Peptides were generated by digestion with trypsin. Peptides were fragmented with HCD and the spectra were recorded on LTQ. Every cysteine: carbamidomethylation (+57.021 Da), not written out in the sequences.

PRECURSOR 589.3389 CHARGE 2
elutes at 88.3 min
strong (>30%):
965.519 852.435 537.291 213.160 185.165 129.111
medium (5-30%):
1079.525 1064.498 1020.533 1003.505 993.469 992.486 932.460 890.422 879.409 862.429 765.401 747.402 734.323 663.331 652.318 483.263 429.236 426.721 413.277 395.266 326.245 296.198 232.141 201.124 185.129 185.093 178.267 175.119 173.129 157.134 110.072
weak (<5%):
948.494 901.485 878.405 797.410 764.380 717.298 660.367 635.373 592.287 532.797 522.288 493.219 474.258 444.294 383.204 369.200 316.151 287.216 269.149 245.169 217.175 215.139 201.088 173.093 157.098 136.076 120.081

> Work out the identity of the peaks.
[(175.119, "y1 +R"), (232.141, "y2 +G"), (369.200, "y3 +H"), (537.291, "y5 +PA"), (269.149, "y5(2+)"), (652.318, "y6 +D"), (765.401, "y7 +L"), (383.204, "y7(2+)"), (852.435, "y8 +S"), (426.721, "y8(2+)"), (965.519, "y9 +L"), (483.263, "y9(2+)"), (532.797, "y10(2+) +V"), (213.160, "b2 +LV"), (326.245, "b3 +L"), (413.277, "b4 +S"), (948.494, "y9-NH3"), (474.258, "y9-H2O(2+)"), (395.266, "b4-H2O"), (185.165, "a2"), (173.129, "internal LS-CO"), (201.124, "internal LS"), (316.151, "internal SLD"), (429.236, "internal LSLD"), (110.072, "imm. H")]

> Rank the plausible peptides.
LVLSLDPAHGR (high)

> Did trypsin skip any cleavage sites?
It has none.

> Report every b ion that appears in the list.
b2, b3 and b4.

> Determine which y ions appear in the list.
y1, y2, y3, y5, y6, y7, y8, y9 and y10.